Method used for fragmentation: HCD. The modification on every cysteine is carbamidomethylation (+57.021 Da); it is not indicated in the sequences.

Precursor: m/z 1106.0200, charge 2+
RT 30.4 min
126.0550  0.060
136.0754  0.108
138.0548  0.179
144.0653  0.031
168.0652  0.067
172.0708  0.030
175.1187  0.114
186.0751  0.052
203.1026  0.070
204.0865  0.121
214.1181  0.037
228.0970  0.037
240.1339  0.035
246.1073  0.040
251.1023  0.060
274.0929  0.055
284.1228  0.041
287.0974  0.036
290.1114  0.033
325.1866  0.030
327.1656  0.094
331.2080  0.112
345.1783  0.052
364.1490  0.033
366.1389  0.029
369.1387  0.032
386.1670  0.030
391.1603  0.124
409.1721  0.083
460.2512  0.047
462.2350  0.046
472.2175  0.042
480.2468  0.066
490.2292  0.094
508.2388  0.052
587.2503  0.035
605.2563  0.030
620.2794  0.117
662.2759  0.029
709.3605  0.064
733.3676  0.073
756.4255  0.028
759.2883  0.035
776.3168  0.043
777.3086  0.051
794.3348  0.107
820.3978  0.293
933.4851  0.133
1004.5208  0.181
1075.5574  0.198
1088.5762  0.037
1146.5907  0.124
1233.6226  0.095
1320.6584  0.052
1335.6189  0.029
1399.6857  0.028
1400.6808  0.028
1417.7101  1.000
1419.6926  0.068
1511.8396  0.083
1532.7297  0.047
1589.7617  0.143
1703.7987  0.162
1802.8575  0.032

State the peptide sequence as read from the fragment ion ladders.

The precursor has m/z 1106.0200 and charge 2+, which gives a neutral mass of 2210.025 Da.

y series, C-terminal residue first, counted from water plus a proton (19.018):
y1 175.1187: +156.1009 = R
y? 331.2080: +156.0893 = maybe R, or G + V; order not shown
y? 460.2512: +129.0432 = E
y? 620.2794: +160.0282 = C(+57.02)
y? 733.3676: +113.0882 = L/I
y? 820.3978: +87.0302 = S
y? 933.4851: +113.0873 = L/I
y? 1004.5208: +71.0357 = A
y? 1075.5574: +71.0366 = A
y? 1146.5907: +71.0333 = A
y? 1233.6226: +87.0319 = S
y? 1320.6584: +87.0358 = S
y? 1417.7101: +97.0517 = P
y? 1532.7297: +115.0196 = D
y? 1589.7617: +57.0320 = G
y? 1703.7987: +114.0370 = N
y? 1802.8575: +99.0588 = V
Remaining mass between the last y ion and MH+: 408.18 = an unread stretch

b series, N-terminal end first, starting from the mass of a proton (1.007):
b2 251.1023: +250.0950 = maybe S + Y; order not shown
b4 409.1721: +158.0698 = maybe A + S, or G + T; order not shown
b5 508.2388: +99.0667 = V
b? 794.3348: +286.0960 = an unread stretch

Partial sequence: <gap 250.0950><gap 158.0698>VNGDPSSAAALSLCE<gap 156.0893>R. Leu and Ile weigh the same, so both are written L.

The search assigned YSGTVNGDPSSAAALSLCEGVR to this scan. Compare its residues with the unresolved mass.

YS weighs 250.095, for the gap of 250.0950.
GT weighs 158.069, for the gap of 158.0698.
GV weighs 156.090, for the gap of 156.0893.
The peptide's calculated mass is 2210.027 Da.

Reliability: almost certain
Fragment matches: y1+ at 175.1187, y3+ at 331.2080, y4+ at 460.2512, y5+ at 620.2794, y6+ at 733.3676, y7+ at 820.3978, y8+ at 933.4851, y9+ at 1004.5208, y10+ at 1075.5574, y11+ at 1146.5907, y12+ at 1233.6226, y13+ at 1320.6584, y14+ at 1417.7101, y14++ at 709.3605, y15+ at 1532.7297, y16+ at 1589.7617, y17+ at 1703.7987, y18+ at 1802.8575, b2+ at 251.1023, b4+ at 409.1721, b5+ at 508.2388, b8+ at 794.3348, y14-H2O+ at 1399.6857, y14-NH3+ at 1400.6808, b3-H2O+ at 290.1114, b4-H2O+ at 391.1603, b5-H2O+ at 490.2292, b6-NH3+ at 605.2563, b7-NH3+ at 662.2759, b8-H2O+ at 776.3168, b8-NH3+ at 777.3086, a5+ at 480.2468, internal-NG at 172.0708, internal-VN at 214.1181, internal-SGT-H2O at 228.0970, internal-SGT at 246.1073, internal-NGD at 287.0974, internal-SGTV at 345.1783, internal-VNGD at 386.1670, imm. Y at 136.0754